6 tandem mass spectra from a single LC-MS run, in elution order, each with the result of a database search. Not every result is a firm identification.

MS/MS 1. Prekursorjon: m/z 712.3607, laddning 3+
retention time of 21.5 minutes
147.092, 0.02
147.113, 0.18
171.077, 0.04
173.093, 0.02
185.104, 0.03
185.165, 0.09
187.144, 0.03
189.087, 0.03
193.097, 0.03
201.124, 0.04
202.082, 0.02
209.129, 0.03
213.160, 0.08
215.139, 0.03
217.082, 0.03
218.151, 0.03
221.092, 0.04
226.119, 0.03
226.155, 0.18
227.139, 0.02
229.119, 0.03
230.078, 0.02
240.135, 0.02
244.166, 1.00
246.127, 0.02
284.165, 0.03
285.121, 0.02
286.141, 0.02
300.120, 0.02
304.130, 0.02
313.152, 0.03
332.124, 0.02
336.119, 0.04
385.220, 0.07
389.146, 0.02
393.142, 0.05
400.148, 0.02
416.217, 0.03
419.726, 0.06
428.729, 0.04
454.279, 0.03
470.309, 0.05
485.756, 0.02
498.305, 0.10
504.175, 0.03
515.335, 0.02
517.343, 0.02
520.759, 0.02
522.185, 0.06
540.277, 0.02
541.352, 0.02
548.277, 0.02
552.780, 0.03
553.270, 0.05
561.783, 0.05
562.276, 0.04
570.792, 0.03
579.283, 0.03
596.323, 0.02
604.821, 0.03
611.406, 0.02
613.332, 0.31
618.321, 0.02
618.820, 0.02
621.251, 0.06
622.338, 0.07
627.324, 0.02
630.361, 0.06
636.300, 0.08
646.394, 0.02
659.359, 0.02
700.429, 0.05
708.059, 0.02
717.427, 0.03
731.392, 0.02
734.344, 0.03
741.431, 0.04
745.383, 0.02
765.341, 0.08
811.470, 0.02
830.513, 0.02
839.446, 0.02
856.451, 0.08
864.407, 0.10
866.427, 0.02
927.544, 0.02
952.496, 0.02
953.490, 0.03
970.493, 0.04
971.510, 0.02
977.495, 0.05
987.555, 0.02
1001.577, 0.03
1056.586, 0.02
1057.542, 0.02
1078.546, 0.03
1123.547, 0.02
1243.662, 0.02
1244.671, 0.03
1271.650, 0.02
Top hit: [+27.9949]-RVTIDKDNSTIVEGYGDPK (high)
Ions assigned:
147.113  y1
244.166  y2
416.217  y4
579.283  y5
636.300  y6
765.341  y7
864.407  y8
977.495  y9
1078.546  y10
185.104  b1
385.220  b3
498.305  b4
613.332  b5
741.431  b6
856.451  b7
428.729  b7 2+
970.493  b8
485.756  b8 2+
1057.542  b9
1271.650  b11
226.155  y2-H2O
227.139  y2-NH3
419.726  b7-H2O 2+
952.496  b8-H2O
520.759  b9-NH3 2+
570.792  b10-H2O 2+
627.324  b11-H2O 2+
470.309  a4
1243.662  a11
171.077  internal ST-H2O
185.165  internal IV-CO
187.144  internal TI-CO
189.087  internal ST
193.097  internal GY-CO
201.124  internal VT
202.082  internal NS
213.160  internal IV
215.139  internal TI
221.092  internal GY
229.119  internal ID
230.078  internal DN
286.141  internal VEG
336.119  internal YGD
393.142  internal GYGD
1244.671  a11 M+1

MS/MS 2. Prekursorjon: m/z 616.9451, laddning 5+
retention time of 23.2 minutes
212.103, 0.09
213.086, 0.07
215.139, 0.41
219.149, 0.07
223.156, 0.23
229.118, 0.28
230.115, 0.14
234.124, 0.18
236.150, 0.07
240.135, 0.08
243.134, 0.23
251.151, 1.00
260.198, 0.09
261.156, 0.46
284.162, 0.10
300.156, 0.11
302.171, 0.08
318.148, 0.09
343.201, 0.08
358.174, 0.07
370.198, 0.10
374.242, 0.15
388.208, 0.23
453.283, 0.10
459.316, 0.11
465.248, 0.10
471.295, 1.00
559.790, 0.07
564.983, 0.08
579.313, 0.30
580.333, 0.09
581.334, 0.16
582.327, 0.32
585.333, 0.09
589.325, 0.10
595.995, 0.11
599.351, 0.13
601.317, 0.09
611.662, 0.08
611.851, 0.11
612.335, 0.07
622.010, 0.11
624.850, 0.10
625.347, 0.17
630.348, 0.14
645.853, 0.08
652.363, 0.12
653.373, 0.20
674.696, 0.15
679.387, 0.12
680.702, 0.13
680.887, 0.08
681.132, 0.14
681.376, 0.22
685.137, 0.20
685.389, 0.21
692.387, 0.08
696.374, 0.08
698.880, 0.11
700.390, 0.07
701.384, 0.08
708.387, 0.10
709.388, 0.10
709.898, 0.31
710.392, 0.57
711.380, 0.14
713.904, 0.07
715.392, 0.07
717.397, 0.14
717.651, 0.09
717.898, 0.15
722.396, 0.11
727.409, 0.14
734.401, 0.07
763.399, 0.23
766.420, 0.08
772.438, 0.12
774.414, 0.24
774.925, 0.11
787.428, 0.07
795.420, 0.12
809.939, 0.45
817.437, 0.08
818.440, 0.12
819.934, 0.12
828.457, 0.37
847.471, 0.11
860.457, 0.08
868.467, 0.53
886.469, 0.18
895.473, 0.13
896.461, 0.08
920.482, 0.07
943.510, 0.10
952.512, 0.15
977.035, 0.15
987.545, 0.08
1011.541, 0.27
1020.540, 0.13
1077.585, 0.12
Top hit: LHHLVDDKIHARSIGPYSLVTQQPLGGK via the M+1 peak (very high)
Ions assigned:
261.156  y3
374.242  y4
471.295  y5
236.150  y5 2+
599.351  y6
727.409  y7
828.457  y8
645.853  y12 2+
860.457  y24 3+
251.151  b2
388.208  b3
715.392  b6
564.983  b15 3+
977.035  b17 2+
1020.540  b18 2+
680.702  b18 3+
582.327  y6-NH3
710.392  y7-NH3
685.389  y13-H2O 2+
370.198  b3-H2O
709.388  b12-H2O 2+
709.898  b12-NH3 2+
809.939  b14-NH3 2+
1011.541  b18-H2O 2+
223.156  a2
212.103  internal TQ-H2O
230.115  internal TQ
318.148  internal GPY
358.174  internal TQQ
465.248  internal HLVD

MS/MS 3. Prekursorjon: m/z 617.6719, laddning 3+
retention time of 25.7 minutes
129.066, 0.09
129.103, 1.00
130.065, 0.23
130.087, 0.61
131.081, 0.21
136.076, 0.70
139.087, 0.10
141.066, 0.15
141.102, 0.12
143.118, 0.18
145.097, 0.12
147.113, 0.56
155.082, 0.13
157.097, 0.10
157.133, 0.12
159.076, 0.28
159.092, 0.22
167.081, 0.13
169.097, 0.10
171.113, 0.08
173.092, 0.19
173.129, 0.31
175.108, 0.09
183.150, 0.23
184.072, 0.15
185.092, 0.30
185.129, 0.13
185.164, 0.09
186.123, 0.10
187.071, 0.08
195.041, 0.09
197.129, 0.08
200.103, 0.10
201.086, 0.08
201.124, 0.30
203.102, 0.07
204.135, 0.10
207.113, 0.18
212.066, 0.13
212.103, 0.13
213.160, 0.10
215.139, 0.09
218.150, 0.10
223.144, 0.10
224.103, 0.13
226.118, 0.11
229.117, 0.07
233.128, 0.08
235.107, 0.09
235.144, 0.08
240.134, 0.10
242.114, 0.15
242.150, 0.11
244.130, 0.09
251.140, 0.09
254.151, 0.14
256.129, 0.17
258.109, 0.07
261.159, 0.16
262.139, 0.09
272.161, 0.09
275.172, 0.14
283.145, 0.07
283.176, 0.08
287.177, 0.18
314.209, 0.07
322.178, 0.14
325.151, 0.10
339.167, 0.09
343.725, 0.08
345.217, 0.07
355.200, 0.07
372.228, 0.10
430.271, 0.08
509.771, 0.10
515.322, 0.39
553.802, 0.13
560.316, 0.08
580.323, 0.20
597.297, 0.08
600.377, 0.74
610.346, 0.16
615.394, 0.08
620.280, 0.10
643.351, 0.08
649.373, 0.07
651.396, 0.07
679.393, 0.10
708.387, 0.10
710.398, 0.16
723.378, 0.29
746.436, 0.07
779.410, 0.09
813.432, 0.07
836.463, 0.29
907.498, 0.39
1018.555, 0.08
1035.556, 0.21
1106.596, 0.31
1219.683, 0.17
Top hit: GTTTATVLAQAIYREGAK (very high)
Ions assigned:
147.113  y1
218.150  y2
275.172  y3
560.316  y5
723.378  y6
836.463  y7
907.498  y8
1035.556  y9
1106.596  y10
553.802  y10 2+
1219.683  y11
610.346  y11 2+
710.398  y13 2+
159.076  b2
129.103  y1-H2O
130.087  y1-NH3
201.124  y2-NH3
509.771  y9-NH3 2+
141.066  b2-H2O
242.114  b3-H2O
131.081  a2
254.151  internal ATV-H2O
258.109  internal EGA
272.161  internal ATV
314.209  internal TVL
136.076  immonium Y

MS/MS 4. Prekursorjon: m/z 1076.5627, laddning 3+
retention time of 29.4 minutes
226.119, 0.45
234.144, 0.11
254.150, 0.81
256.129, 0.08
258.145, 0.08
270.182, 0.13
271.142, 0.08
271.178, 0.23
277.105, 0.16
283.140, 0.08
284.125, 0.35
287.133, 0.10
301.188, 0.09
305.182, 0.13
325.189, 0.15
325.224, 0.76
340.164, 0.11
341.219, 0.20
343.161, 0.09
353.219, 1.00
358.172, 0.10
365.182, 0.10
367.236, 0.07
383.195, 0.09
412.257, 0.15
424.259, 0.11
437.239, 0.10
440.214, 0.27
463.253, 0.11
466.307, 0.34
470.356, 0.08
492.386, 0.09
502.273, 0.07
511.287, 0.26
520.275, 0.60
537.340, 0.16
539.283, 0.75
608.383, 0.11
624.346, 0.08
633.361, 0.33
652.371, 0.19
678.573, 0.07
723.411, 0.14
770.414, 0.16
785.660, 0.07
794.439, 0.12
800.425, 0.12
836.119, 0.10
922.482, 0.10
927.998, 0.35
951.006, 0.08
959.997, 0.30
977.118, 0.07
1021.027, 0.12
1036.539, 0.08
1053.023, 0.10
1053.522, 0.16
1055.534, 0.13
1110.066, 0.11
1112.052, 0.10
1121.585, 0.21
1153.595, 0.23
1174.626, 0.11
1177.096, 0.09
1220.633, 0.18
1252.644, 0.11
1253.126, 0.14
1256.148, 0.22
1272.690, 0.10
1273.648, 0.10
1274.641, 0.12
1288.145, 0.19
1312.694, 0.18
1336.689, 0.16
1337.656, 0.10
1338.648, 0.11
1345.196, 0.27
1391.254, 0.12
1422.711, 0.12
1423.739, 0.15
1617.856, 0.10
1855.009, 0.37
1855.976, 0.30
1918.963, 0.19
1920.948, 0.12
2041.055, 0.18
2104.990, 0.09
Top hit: GEPVGVIAAQSIGEPGTQLTM[+15.9949]RTFHIGGTASK via the M+1 peak (very high)
Ions assigned:
234.144  y2
305.182  y3
463.253  y5
520.275  y6
633.361  y7
770.414  y8
1174.626  y11
1422.711  y13
1918.963  y18
959.997  y18 2+
1053.023  y20 2+
1252.644  y24 2+
1288.145  y25 2+
284.125  b3
383.195  b4
440.214  b5
539.283  b6
652.371  b7
723.411  b8
794.439  b9
922.482  b10
927.998  y18-CH4SO 2+
951.006  y18-H2O 2+
2041.055  y20-CH4SO
1021.027  y20-CH4SO 2+
1256.148  y25-CH4SO 2+
365.182  b4-H2O
1220.633  b24-NH3 2+
1345.196  b26-H2O 2+
256.129  a3
511.287  a6
254.150  internal PVG
258.145  internal SIG
270.182  internal GVI
271.142  internal AAQ
287.133  internal AQS
341.219  internal GVIA
353.219  internal PVGV
358.172  internal AAQS
537.340  internal PVGVIA
1053.522  y20 2+ M+1

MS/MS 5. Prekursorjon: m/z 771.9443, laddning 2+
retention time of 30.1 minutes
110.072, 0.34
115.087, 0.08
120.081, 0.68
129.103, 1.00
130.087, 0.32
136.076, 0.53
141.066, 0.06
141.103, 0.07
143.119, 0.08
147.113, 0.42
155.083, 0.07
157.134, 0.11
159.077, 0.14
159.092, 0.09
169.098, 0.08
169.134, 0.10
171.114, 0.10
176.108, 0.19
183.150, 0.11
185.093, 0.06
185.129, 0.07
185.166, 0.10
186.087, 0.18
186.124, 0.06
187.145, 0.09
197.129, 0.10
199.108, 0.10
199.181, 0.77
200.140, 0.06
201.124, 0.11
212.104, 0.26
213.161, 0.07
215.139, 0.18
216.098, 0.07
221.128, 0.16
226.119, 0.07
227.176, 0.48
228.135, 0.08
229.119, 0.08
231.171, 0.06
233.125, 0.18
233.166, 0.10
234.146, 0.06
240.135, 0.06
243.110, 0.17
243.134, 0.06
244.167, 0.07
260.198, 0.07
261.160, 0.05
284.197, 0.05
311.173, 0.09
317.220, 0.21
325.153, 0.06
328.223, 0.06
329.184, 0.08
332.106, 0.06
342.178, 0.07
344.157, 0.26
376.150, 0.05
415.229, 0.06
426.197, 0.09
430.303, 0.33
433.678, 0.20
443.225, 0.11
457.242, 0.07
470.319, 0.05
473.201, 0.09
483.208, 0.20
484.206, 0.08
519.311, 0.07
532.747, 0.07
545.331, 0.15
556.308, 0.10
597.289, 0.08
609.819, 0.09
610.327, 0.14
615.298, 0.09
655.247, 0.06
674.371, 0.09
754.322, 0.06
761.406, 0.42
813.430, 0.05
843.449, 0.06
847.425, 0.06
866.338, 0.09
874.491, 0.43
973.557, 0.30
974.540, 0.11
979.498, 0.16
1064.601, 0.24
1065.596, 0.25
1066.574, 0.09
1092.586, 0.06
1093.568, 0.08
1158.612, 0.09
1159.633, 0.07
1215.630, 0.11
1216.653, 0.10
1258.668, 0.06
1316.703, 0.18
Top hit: ILTGGQVISEDLGIK (very high)
Ions assigned:
147.113  y1
260.198  y2
317.220  y3
430.303  y4
545.331  y5
674.371  y6
761.406  y7
874.491  y8
973.557  y9
1316.703  y13
227.176  b2
328.223  b3
129.103  y1-H2O
130.087  y1-NH3
199.181  a2
216.098  internal TGG
243.110  internal GGQ
284.197  internal LGI
329.184  internal LTGG
342.178  internal GGQV
344.157  internal TGGQ

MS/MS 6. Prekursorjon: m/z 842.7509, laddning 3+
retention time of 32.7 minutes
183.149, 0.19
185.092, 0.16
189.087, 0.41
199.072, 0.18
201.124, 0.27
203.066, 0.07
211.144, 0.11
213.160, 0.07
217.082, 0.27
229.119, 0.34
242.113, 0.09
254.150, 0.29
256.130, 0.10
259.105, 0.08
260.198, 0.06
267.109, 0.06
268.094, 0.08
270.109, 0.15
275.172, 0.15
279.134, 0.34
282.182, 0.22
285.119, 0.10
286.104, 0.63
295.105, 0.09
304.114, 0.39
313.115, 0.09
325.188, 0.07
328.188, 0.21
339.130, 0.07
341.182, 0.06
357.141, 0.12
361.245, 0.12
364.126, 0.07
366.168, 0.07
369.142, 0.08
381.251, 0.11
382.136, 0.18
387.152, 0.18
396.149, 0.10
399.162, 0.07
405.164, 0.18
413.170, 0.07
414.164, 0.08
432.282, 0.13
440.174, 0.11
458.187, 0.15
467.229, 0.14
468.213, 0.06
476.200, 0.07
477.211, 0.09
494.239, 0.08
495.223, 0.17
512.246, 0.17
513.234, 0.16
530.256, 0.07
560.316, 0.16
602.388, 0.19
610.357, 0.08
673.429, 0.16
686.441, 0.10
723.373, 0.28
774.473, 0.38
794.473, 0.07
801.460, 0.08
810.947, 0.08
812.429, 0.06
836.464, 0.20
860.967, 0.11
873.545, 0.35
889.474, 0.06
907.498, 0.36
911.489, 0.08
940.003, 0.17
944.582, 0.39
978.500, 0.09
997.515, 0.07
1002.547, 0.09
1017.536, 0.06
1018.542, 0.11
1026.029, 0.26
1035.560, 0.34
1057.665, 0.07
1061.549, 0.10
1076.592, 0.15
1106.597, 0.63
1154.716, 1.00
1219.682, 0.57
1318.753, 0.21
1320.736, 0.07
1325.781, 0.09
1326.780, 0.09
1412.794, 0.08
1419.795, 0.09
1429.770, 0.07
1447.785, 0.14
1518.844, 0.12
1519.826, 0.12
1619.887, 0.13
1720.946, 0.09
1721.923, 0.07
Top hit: TSDTAGDGTTTAT[+27.9949]VLAQAIYREGAK (moderate) or TSDTAGDGTTT[+27.9949]ATVLAQAIYREGAK (very low)
These differ only in where the modification sits.
Ions assigned (first sequence):
275.172  y3
560.316  y5
723.373  y6
836.464  y7
907.498  y8
1035.560  y9
1106.597  y10
1219.682  y11
1318.753  y12
1447.785  y13
1518.844  y14
1619.887  y15
1720.946  y16
860.967  y16 2+
911.489  y17 2+
940.003  y18 2+
997.515  y19 2+
1026.029  y20 2+
1061.549  y21 2+
189.087  b2
304.114  b3
405.164  b4
476.200  b5
201.124  y2-NH3
1017.536  y9-H2O
1018.542  y9-NH3
1429.770  y13-H2O
286.104  b3-H2O
387.152  b4-H2O
458.187  b5-H2O
199.072  internal DT-H2O
203.066  internal SD
213.160  internal VL
217.082  internal DT
229.119  internal T[+27.9949]V

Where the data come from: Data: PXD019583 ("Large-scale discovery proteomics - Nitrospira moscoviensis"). The biological material was derived from Nitrospira moscoviensis. Sample conditions: strain: M-1; genome: NZ_CP011801.1; material: cells; medium: NOB mineral salts medium with nitrite; setting: membrane bioreactor, steady state; extract: membrane protein fraction (DDM solubilised). Protein cleavage by trypsin. Instrument = Q Exactive.